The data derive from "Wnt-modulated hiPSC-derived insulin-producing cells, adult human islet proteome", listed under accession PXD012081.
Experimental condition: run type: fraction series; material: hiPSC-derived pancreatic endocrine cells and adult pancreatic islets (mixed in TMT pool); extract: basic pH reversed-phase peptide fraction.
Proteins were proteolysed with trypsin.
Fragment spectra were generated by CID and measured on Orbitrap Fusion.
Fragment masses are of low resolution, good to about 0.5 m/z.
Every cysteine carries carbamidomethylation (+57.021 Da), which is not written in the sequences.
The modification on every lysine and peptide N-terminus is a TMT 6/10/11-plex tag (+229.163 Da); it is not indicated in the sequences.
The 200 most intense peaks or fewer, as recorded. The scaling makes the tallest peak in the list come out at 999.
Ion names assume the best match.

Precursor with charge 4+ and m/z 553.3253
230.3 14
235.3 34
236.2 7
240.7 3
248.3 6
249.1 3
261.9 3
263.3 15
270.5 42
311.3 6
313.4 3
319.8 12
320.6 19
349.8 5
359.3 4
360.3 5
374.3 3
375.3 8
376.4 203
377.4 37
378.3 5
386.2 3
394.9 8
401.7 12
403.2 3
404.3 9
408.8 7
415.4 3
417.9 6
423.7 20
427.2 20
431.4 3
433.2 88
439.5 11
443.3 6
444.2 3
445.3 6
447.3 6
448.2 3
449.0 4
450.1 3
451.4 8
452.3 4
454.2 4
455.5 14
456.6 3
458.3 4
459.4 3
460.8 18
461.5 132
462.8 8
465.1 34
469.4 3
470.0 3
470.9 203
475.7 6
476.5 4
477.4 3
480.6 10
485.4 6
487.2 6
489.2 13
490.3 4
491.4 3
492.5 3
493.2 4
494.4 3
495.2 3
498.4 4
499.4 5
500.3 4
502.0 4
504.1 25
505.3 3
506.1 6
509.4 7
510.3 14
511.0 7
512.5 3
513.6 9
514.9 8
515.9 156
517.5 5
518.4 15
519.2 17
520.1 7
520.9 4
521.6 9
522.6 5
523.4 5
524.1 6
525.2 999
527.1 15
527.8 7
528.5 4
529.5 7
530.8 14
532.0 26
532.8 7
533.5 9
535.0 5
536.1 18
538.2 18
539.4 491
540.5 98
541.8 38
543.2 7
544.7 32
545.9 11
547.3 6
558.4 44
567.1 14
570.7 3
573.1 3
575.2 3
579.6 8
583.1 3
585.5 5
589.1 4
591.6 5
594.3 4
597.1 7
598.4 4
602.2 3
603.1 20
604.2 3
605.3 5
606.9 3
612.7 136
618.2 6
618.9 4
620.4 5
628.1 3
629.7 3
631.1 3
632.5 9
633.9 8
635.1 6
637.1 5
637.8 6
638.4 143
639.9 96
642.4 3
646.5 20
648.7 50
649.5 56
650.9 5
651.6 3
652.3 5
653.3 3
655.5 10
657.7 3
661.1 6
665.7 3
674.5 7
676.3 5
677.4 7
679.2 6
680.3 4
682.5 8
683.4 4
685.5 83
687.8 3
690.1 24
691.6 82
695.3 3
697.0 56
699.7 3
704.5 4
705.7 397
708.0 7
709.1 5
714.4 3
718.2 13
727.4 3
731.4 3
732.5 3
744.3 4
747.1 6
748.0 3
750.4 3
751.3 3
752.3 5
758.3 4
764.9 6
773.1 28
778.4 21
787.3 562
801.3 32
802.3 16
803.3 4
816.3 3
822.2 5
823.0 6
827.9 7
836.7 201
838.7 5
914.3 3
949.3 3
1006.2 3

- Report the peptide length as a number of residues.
  Residue count: 12.

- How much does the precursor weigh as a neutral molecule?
  Neutral mass: 2209.272 Da; formula: (m/z − 1.00728) × 4.

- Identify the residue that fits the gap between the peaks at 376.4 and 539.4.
  Spacing 163.0 -> tyrosine (Y), residue mass 163.1.

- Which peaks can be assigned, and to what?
  376.4: y1; 539.4: y2; 270.5: y2^2; 638.4: y3; 433.2: b7^3; 705.7: b8^2; 470.9: b8^3; 787.3: b9^2; 525.2: b9^3; 836.7: b10^2; 612.7: b11^3; 639.9: b7-H2O^2; 377.4: y1+i; 540.5: y2+i

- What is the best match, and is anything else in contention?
  SRKESYSIYVYK
Confidence in the match: 0.99